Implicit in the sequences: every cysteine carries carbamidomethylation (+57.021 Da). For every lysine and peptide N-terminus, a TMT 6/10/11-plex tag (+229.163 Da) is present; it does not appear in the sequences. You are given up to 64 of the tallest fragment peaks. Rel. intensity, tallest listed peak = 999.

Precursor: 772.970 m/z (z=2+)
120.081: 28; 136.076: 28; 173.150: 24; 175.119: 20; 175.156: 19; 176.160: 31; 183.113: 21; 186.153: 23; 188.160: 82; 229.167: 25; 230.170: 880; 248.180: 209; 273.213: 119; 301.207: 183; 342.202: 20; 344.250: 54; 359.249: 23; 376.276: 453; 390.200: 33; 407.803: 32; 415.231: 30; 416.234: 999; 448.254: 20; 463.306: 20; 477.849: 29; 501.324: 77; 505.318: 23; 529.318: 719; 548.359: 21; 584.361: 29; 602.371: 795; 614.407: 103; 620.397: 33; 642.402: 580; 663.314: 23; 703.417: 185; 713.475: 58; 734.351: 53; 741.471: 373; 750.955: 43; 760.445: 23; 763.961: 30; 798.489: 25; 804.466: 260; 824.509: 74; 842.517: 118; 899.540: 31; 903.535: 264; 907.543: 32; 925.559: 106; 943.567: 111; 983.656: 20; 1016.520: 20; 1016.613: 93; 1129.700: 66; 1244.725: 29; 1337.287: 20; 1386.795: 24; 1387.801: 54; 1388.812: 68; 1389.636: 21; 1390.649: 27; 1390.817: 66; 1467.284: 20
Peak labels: b2 416.234; tag ion 230.170; y3 602.371; b3 529.318; b4 642.402; y1 376.276; b5 741.471; y6 903.535; y5 804.466; y4 703.417; b1 301.207; a1 273.213; b6 842.517; b7 943.567; b7-H2O 925.559; a4 614.407; y7 1016.613; a3 501.324; b6-H2O 824.509; y8 1129.700; a5 713.475; parent-H2O 2+ 763.961; y3-H2O 584.361; y9 1244.725; y2 505.318; y1-NH3 359.249; internal DLI 342.202
Putative IDs:
#1 ADLIVTTPEK	99%
Calculated mass: 1543.9227 Da; Intensity explained: 83%; Source protein: Activating signal cointegrator 1 complex subunit 3 (ASCC3, Q8N3C0); Location: 1421-1430; Precursor neutral mass: 1543.925 Da

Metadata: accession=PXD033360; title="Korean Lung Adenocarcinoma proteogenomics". The sample analysed here came from Homo sapiens. Recorded for this sample: material: lung tissue; clinical group: never-smoker lung adenocarcinoma without EGFR or ALK alteration; extract: tryptic peptides, high-pH reversed-phase fraction, global proteome; fraction: 20. Digestion: trypsin. Measured on Q Exactive (HCD).